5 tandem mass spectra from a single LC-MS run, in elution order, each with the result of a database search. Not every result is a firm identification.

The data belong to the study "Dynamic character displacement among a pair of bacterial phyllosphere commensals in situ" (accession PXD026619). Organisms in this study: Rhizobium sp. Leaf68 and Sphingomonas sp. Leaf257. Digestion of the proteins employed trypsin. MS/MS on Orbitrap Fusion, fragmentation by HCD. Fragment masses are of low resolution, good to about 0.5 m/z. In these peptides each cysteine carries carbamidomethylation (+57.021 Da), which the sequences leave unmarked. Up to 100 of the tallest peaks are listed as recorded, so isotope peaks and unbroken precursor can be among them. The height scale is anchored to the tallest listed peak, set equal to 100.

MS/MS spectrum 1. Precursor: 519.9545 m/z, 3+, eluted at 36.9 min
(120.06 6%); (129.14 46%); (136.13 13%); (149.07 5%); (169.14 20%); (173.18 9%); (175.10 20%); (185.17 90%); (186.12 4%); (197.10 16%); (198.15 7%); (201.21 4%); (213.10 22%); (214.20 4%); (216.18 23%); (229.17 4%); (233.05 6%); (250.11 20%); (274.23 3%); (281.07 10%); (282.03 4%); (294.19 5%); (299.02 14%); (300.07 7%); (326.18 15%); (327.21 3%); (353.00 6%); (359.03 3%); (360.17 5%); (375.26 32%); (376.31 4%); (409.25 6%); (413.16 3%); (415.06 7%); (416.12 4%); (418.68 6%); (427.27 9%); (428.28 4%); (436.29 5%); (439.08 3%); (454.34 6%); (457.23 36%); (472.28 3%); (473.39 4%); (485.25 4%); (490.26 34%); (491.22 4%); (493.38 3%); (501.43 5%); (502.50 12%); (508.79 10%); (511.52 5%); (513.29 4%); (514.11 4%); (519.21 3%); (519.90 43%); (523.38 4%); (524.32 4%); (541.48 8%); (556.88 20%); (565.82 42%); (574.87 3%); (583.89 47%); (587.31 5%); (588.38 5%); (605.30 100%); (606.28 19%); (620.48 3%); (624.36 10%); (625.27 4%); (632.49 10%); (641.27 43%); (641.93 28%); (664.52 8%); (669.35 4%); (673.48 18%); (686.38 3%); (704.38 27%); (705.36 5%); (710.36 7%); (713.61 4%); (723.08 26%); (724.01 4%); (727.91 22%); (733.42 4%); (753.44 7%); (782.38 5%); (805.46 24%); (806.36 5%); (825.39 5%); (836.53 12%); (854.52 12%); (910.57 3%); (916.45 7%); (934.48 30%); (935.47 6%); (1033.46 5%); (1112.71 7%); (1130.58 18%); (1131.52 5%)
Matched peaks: no ion series assigned
Top hit: no confident match

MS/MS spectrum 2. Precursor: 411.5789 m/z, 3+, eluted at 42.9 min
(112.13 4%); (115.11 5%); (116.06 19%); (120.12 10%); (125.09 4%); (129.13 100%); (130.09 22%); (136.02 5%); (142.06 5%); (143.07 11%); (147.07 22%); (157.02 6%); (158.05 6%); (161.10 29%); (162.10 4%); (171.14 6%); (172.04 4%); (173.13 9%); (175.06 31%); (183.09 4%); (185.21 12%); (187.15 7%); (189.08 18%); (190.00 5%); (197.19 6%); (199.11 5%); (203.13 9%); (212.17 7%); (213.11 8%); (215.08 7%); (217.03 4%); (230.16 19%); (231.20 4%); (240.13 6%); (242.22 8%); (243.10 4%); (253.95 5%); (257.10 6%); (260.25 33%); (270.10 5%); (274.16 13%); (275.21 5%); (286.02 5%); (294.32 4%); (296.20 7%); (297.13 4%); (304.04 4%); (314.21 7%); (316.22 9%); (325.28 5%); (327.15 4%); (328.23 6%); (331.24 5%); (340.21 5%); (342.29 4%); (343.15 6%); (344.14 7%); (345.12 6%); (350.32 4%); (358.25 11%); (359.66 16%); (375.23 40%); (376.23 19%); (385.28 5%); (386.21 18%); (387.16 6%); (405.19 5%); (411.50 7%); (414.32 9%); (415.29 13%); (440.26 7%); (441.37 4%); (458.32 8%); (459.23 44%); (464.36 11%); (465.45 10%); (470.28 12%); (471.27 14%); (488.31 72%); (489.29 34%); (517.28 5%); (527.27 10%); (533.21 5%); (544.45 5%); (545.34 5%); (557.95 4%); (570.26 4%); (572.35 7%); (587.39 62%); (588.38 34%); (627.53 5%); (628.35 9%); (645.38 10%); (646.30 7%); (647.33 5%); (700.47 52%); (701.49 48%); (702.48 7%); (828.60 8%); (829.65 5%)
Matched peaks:
175.06: y1
274.16: y2
375.23: y3
488.31: y4
587.39: y5
700.47: y6
828.60: y7
189.08: b2
304.04: b3
405.19: b4
533.21: b5
358.25: y3-NH3
470.28: y4-H2O
628.35: b6-H2O
161.10: a2
471.27: y4-NH3 or b9-H2O^2
829.65: y7 iso1
Top hit: TSDTKLVLTVR - near certain

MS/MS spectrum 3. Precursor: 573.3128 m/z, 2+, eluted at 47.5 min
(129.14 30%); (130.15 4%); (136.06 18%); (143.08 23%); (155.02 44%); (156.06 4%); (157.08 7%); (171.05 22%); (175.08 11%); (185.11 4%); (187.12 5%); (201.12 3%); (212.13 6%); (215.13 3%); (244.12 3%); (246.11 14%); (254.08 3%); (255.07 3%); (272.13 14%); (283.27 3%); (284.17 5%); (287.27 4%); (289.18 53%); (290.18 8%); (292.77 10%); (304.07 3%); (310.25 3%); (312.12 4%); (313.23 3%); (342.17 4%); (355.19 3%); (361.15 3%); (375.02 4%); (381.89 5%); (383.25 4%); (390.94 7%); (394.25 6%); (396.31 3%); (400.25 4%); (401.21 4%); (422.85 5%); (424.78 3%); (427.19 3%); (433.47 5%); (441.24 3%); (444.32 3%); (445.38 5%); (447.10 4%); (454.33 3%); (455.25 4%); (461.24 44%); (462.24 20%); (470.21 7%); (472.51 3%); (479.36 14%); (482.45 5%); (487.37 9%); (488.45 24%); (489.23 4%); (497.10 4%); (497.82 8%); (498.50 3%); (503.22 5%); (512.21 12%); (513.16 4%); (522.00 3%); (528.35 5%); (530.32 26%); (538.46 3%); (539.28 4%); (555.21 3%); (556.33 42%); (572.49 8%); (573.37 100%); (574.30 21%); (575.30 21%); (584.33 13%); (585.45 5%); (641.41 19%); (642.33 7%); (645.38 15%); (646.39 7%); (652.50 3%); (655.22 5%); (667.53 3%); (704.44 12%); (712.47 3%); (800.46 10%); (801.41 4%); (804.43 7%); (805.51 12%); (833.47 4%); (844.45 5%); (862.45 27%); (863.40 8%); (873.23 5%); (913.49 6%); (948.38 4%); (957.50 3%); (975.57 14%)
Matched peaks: no ion series assigned
Top hit: unknown

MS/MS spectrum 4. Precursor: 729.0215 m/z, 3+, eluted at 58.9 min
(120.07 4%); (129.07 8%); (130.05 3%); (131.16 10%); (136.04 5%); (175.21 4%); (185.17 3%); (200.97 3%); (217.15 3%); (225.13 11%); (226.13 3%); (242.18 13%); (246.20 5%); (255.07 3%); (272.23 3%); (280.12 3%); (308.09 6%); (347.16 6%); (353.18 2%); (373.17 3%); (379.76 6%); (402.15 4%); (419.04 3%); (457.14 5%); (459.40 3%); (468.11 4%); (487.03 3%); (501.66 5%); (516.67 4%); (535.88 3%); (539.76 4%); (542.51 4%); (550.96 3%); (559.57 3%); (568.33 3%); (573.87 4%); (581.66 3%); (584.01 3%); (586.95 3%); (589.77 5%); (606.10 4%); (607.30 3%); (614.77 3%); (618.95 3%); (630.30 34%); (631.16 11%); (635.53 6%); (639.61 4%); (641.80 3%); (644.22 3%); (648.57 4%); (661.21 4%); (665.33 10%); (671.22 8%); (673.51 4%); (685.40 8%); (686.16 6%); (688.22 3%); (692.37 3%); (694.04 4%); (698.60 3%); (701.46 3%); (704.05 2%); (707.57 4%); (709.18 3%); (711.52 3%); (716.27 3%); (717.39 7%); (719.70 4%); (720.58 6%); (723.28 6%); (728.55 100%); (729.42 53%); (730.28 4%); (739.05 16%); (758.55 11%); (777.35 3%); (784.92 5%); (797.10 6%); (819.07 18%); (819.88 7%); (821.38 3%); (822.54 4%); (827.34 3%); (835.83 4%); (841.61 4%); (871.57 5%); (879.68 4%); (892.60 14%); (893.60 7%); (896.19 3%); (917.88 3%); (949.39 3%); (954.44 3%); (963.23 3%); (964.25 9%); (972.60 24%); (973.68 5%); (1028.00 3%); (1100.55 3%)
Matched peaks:
175.21: y1
246.20: y2
347.16: y3
630.30: y6
758.55: y7
871.57: y8
487.03: y9^2
1100.55: y10
550.96: y10^2
614.77: y11^2
665.33: y12^2
739.05: y13^2
819.07: y14^2
892.60: y15^2
242.18: b2
402.15: b3
709.18: b5
225.13: b2-NH3
692.37: b5-NH3
972.60: y9 or y16^2
723.28: prec-H2O^3
120.07: imm(F)
631.16: y6 iso1
Top hit: IQCFCFTQQTLKPGETAR - near certain

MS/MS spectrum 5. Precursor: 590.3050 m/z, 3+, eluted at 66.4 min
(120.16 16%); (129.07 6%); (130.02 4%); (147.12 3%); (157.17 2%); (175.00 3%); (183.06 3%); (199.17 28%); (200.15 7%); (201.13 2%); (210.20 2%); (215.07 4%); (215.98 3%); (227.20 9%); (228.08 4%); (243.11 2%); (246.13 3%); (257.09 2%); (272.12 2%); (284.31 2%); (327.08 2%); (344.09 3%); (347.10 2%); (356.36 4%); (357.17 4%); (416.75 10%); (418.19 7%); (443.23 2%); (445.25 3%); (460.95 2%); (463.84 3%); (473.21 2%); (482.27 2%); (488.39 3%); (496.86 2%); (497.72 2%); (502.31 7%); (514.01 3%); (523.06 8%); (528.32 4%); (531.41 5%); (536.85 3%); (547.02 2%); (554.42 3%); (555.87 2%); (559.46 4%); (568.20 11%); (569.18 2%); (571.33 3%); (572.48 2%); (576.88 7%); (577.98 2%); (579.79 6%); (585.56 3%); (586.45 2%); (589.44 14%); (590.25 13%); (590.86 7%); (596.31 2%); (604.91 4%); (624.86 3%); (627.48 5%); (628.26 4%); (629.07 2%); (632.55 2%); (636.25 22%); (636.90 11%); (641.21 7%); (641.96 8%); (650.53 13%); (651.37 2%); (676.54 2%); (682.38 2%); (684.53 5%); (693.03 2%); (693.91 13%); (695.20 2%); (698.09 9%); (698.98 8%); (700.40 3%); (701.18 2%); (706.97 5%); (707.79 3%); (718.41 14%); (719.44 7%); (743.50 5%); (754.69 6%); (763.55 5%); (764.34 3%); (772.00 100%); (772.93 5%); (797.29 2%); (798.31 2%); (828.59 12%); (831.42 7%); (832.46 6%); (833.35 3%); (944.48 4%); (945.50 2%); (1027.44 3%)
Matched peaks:
418.19: y3
416.75: y6^2
523.06: y8^2
636.25: y10^2
693.91: y11^2
772.00: y13^2
828.59: y14^2
227.20: b2
284.31: b3
199.17: a2
Top hit: IIGVDINPDREEWGR - near certain